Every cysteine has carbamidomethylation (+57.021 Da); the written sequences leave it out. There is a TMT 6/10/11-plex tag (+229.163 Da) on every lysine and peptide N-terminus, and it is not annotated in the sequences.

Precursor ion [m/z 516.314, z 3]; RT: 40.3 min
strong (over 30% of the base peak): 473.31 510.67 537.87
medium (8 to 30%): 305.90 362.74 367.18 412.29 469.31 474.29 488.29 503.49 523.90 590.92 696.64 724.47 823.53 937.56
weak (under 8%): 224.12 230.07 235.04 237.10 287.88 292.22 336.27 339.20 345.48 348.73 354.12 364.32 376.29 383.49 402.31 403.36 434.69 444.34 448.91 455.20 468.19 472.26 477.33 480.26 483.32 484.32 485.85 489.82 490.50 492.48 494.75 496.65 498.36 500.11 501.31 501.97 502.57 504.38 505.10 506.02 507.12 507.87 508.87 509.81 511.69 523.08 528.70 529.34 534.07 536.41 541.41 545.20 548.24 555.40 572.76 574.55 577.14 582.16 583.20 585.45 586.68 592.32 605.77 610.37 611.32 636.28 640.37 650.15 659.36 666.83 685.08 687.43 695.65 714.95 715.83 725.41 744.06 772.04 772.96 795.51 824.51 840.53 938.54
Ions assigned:
376.29 → y1 +K
473.31 → y2 +P
610.37 → y3 +H
305.90 → y3 2+
590.92 → y8 2+
367.18 → b1 +H
937.56 → b6
537.87 → b7 2+ +H
362.74 → y4 2+ or b4 2+
412.29 → y5 2+ or b5 2+
724.47 → y4 or b4
823.53 → y5 or b5
510.67 → precursor-H2O 3+
474.29 → y2 13C
938.54 → b6 13C
Leading candidate: HPFIVNHPK [almost certain, 99%]
PTMs: only the fixed ones | Chemical formula: C68[13C]8H117N17[15N]2O15 | Monoisotopic mass: 1545.9186 Da | Intensity explained: 54% | Cleavages seen: 4 of 8 | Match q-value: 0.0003 | From protein: Double-stranded RNA-specific adenosine deaminase (ADAR, P55265) | Species: Homo sapiens | Observed mass: 1545.920 Da

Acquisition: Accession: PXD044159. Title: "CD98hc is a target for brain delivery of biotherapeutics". Species sampled: Homo sapiens. Proteolysis: trypsin. Recorded with CID fragmentation (instrument: Orbitrap Fusion). Fragments were measured at unit resolution, so match them within 0.5 m/z.